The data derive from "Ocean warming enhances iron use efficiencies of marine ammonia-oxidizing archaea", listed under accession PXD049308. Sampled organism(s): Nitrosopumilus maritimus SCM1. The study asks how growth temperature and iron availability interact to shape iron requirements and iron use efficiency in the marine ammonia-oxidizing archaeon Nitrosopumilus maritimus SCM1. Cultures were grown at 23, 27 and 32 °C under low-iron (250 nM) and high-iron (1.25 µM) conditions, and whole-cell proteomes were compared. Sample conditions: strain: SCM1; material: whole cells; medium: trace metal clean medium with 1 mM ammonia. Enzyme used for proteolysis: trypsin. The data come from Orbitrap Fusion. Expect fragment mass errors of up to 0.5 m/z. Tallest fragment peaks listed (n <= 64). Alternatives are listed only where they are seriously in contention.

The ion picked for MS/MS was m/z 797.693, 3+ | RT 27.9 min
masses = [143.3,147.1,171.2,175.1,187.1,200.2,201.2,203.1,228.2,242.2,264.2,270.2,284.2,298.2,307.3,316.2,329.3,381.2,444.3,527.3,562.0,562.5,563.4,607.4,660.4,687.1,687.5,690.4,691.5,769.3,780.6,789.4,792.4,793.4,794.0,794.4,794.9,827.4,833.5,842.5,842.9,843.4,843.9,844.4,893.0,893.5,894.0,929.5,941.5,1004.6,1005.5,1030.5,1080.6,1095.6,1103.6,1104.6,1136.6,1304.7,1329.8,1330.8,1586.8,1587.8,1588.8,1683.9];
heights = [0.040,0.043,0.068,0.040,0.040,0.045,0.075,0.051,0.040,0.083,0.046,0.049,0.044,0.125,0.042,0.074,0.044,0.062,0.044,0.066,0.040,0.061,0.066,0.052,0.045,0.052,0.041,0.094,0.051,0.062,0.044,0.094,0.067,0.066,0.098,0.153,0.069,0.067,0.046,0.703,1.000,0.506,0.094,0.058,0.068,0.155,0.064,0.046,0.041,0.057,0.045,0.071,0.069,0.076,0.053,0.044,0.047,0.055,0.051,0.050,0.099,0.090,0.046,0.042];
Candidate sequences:
* DSIQYTPPADAEYLHYGYC[Carbamidomethyl]K (almost certain, 99%)
Source protein: UPF0284 protein Nmar_0322 (Nmar_0322, A9A434) | Protein's organism: Nitrosopumilus maritimus | Observed mass: 2390.057 Da | Order not shown by the fragments: D1-S2, P8-E12, Y13-L14, G17-Y18
Ion assignments:
147.1	y1+
307.3	y2+
527.3	y4+
264.2	y4++
690.4	y5+
827.4	y6+
1103.6	y8+
1586.8	y13+
794.0	y13++
842.5	y14++
893.0	y15++
203.1	b2+
316.2	b3+
444.3	b4+
607.4	b5+
833.5	y14-H2O++
298.2	b3-H2O+
175.1	a2+
1104.6	y8+ M+1
1587.8	y13+ M+1